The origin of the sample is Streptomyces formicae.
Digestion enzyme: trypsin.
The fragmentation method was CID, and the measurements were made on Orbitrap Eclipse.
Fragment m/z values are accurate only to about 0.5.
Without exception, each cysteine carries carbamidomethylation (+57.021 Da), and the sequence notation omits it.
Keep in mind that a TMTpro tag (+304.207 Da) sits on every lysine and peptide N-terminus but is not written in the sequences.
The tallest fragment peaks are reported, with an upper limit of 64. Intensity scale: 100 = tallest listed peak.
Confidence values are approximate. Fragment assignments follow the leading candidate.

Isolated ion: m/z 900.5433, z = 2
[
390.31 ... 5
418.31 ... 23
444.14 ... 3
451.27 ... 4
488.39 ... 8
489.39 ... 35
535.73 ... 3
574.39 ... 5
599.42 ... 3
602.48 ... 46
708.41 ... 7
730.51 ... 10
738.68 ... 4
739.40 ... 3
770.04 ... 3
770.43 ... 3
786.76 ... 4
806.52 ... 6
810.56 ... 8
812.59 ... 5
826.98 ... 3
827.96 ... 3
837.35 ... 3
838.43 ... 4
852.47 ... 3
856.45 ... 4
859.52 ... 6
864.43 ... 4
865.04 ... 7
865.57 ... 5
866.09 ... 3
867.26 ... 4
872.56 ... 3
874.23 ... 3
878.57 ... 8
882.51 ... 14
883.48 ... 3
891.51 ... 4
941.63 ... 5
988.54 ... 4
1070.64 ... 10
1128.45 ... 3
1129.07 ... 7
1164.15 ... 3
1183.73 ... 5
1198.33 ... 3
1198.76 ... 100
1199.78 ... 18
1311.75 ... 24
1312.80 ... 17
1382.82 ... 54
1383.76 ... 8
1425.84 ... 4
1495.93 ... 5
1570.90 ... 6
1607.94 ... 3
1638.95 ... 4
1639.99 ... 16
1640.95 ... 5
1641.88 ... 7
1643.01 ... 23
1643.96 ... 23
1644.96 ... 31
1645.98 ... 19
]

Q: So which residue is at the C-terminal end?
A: Arginine, i.e. R.

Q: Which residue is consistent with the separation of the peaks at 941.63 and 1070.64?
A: Taking the difference yields 129.01, in agreement with glutamate (E), residue mass 129.04.

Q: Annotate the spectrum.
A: 488.39 (y4+); 730.51 (y6+ +LE); 859.52 (y7+ +E); 988.54 (y8+ +E); 1198.76 (y10+ +PI); 1311.75 (y11+ +L); 1382.82 (y12+ +A); 418.31 (b1+ +L); 489.39 (b2+ +A); 602.48 (b3+ +L); 812.59 (b5+ +PI); 941.63 (b6+ +E); 1070.64 (b7+ +E); 1183.73 (b8+ +L); 1312.80 (b9+ +E); 1425.84 (b10+ +L); 599.42 (y5-H2O+); 1607.94 (b12-H2O+); 390.31 (a1+); 574.39 (a3+); 1199.78 (y10+ M+1); 1383.76 (y12+ M+1)

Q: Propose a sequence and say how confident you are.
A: LALPIEELELTVR
Confidence: very strong
Other candidates: none

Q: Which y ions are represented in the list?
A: y4, y6, y7, y8, y10, y11 and y12.

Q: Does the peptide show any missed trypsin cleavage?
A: The peptide contains none.

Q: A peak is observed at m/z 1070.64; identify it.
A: The peak at m/z 1070.64 belongs to b7+, i.e. the first 7 residues (LALPIEE), charge 1+.

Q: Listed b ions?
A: b1, b2, b3, b5, b6, b7, b8, b9 and b10.